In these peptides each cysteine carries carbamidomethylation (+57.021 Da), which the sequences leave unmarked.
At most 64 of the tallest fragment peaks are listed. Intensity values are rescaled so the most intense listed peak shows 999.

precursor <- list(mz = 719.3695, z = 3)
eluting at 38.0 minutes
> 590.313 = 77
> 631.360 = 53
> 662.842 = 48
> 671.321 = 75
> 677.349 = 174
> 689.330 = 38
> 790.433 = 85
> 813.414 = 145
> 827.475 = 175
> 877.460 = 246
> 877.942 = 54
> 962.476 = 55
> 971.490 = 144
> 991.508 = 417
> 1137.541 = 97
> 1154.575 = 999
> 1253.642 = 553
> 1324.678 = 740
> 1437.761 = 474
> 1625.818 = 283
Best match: TISTQGMLAVYNSLSEEGKK
ID confidence: almost certain
Alternative assignments: none
Modifications: none
Calculated mass: 2155.0831 Da
Intensity explained: 92%
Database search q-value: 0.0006
Source protein: Ketol-acid reductoisomerase, chloroplastic (At3g58610, Q05758)
Taxon: Arabidopsis thaliana
Precursor neutral mass: 2155.087 Da
Residues whose order the peaks leave open: T1-I2, S3-Q5, G6-M7, E16-K20
Peak annotations:
m/z 1154.575: y(10)
m/z 1324.678: y(12)
m/z 1253.642: y(11)
m/z 1437.761: y(13)
m/z 991.508: y(9)
m/z 1625.818: y(15)
m/z 877.460: y(8)
m/z 677.349: y(6)
m/z 813.414: y(15)(2+)
m/z 971.490: y(18)(2+)
m/z 1137.541: y(10)-NH3
m/z 790.433: y(7)
m/z 590.313: y(5)
m/z 962.476: y(18)-H2O(2+)
m/z 662.842: y(12)(2+)

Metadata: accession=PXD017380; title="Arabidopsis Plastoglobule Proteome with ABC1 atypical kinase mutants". This one is from Arabidopsis thaliana. The protease used was trypsin. These spectra were measured on Q Exactive.